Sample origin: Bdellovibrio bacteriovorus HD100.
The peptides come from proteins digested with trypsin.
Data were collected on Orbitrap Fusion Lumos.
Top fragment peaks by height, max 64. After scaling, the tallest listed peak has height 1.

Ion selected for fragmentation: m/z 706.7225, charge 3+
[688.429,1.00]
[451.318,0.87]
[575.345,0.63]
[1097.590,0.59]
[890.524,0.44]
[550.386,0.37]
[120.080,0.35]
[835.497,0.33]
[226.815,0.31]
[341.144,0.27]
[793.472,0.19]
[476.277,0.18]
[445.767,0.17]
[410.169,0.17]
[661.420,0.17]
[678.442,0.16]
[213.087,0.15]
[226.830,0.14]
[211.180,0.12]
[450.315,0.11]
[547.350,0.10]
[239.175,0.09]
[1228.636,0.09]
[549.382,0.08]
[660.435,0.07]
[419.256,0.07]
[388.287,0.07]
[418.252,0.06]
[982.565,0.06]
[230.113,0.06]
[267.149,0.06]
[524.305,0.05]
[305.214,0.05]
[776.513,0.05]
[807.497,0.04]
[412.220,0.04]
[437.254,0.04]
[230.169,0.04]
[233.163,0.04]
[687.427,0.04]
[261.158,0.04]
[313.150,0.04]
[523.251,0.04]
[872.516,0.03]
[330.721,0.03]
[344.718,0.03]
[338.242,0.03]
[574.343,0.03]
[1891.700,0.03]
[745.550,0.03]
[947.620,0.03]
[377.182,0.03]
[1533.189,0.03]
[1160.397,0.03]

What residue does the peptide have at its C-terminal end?
It is lysine (K).

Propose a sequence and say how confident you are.
(tmtpro)-NGVLFFDMPDQVK(tmtpro) (confident, 99%)

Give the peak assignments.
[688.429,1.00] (b4)
[451.318,0.87] (y1)
[575.345,0.63] (b3)
[1097.590,0.59] (b7)
[890.524,0.44] (y5)
[550.386,0.37] (y2)
[120.080,0.35] (imm. F)
[835.497,0.33] (b5)
[226.815,0.31] (unknown)
[341.144,0.27] (int PDQ)
[793.472,0.19] (y4)
[476.277,0.18] (b2)
[445.767,0.17] (y5²⁺)
[410.169,0.17] (int FFD)
[661.420,0.17] (y3-NH3)
[678.442,0.16] (y3)
[213.087,0.15] (int PD)
[226.830,0.14] (unknown)
[211.180,0.12] (unknown)
[450.315,0.11] (unknown)
[547.350,0.10] (a3)
[239.175,0.09] (unknown)
[1228.636,0.09] (b8)
[549.382,0.08] (unknown)
[660.435,0.07] (y3-H2O)
[419.256,0.07] (b1)
[388.287,0.07] (unknown)
[418.252,0.06] (unknown)
[982.565,0.06] (b6)
[230.113,0.06] (unknown)
[267.149,0.06] (unknown)
[524.305,0.05] (unknown)
[305.214,0.05] (cleaved tag)
[776.513,0.05] (unknown)
[807.497,0.04] (a5)
[412.220,0.04] (unknown)
[437.254,0.04] (y5-NH3²⁺)
[230.169,0.04] (unknown)
[233.163,0.04] (int LF-CO)
[687.427,0.04] (unknown)
[261.158,0.04] (int LF)
[313.150,0.04] (unknown)
[523.251,0.04] (int LFFD)
[872.516,0.03] (y5-H2O)
[330.721,0.03] (unknown)
[344.718,0.03] (unknown)
[338.242,0.03] (unknown)
[574.343,0.03] (unknown)
[1891.700,0.03] (unknown)
[745.550,0.03] (unknown)
[947.620,0.03] (unknown)
[377.182,0.03] (unknown)
[1533.189,0.03] (unknown)
[1160.397,0.03] (unknown)

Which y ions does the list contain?
y1, y2, y3, y4 and y5.